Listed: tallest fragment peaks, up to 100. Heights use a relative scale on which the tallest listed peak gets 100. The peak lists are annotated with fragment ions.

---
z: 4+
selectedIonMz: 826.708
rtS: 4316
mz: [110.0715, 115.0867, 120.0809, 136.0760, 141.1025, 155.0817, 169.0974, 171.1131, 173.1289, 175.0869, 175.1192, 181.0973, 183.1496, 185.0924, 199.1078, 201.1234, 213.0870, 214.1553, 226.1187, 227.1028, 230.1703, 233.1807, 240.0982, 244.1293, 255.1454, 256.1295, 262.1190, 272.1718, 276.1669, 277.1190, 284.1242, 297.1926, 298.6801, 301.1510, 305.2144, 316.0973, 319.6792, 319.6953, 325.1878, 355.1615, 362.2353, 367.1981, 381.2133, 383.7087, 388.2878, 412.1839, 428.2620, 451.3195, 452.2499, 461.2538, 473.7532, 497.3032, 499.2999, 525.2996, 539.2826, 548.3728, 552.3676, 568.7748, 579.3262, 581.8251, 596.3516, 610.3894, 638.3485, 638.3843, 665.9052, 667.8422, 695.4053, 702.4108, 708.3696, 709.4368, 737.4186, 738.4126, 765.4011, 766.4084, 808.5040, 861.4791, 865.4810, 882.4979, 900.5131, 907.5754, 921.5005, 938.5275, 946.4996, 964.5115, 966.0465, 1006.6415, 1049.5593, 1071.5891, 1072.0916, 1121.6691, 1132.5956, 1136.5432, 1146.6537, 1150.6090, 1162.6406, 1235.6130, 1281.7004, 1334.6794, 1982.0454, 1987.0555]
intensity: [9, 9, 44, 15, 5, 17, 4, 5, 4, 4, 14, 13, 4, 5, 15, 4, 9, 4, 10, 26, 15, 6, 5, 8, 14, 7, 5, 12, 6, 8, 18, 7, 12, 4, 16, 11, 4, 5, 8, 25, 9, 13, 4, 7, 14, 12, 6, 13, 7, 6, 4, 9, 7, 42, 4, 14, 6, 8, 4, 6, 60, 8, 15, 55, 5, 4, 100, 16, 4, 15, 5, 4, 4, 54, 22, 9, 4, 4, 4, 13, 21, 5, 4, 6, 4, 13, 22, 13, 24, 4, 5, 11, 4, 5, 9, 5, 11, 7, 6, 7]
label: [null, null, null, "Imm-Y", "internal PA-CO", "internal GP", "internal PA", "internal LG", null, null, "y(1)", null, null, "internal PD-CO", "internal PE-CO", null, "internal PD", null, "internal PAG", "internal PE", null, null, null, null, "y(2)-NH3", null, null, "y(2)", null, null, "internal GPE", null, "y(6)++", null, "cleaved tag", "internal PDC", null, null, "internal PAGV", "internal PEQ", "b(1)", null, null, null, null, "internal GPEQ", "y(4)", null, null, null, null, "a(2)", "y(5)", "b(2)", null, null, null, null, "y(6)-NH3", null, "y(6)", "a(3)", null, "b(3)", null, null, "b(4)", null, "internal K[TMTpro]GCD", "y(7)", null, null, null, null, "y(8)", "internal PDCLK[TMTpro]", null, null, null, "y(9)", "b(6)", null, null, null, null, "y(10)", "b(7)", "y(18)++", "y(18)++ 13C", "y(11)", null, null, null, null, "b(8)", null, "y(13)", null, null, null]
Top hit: [TMTpro]-GYLGPEQLPDCLK[TMTpro]GCDVVVIPAGVPR, very strong, 99%
Mods: a TMTpro tag on the N-terminus and a TMTpro tag on K13
Cleavages seen: 18 of 25
From protein: Malate dehydrogenase, mitochondrial (MDH2, P40926)
Protein positions: 79-104
Organism: Homo sapiens
Residues whose order the peaks leave open: P5-E6, P9-K13, G14-C15, G23-V24

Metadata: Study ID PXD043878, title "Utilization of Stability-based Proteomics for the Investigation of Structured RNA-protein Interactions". Sample: Homo sapiens. Conditions of this sample: strain: LNCaP; material: nuclear lysate. The digestion used trypsin. MS/MS on Orbitrap Exploris 480, fragmentation by HCD.